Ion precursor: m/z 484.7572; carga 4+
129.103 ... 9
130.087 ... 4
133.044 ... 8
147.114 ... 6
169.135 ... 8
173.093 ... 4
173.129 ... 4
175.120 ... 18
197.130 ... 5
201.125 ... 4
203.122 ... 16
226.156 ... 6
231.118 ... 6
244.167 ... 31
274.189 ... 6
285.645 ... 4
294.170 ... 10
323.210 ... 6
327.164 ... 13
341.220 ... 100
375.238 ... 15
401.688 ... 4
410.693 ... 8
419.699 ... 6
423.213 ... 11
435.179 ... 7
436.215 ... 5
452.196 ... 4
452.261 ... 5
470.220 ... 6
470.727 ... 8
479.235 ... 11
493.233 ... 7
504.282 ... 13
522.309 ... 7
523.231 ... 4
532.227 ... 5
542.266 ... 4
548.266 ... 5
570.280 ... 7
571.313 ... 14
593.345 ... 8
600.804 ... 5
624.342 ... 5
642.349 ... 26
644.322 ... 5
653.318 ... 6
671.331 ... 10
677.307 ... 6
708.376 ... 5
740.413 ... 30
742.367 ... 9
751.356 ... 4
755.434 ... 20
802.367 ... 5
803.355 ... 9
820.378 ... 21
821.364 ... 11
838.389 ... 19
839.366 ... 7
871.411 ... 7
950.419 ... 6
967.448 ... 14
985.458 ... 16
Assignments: 341.220 is y3; 244.167 is y2; 642.349 is y6; 820.378 is b7-H2O; 755.434 is y7; 838.389 is b7; 985.458 is b8; 967.448 is b8-H2O; 571.313 is y5; 821.364 is b7-NH3; 129.103 is y1-H2O; 410.693 is b7-H2O^2+; 169.135 is internal PV-CO; 435.179 is b3-NH3; 493.233 is b8^2+; 323.210 is y3-H2O; 147.114 is y1; 226.156 is y2-H2O; 419.699 is b7^2+; 677.307 is b5-NH3; 624.342 is y6-H2O; 548.266 is b4-NH3; 197.130 is internal PV; 173.093 is internal AT; 751.356 is b6; 130.087 is y1-NH3
Assignment: QWHLEGSFPVLATEPPK (99%)
Elemental formula: C91H134N22O25; Monoisotopic mass: 1934.9890 Da; Explained intensity: 54%; Bonds covered: 9 of 16; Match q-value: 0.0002; Protein: Beta-crystallin B1 (CRYBB1, P53674); Protein positions: 236-252; Organism: Homo sapiens

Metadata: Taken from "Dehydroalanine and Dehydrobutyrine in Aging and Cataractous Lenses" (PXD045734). The sample under study is from Homo sapiens. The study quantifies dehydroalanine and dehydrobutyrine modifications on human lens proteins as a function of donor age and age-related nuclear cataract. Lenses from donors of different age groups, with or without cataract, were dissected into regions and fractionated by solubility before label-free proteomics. Conditions of this sample: material: lens fiber cells; extract: urea-insoluble fraction. Enzyme used for proteolysis: trypsin. The measurements used Q Exactive as the mass spectrometer and HCD for fragmentation.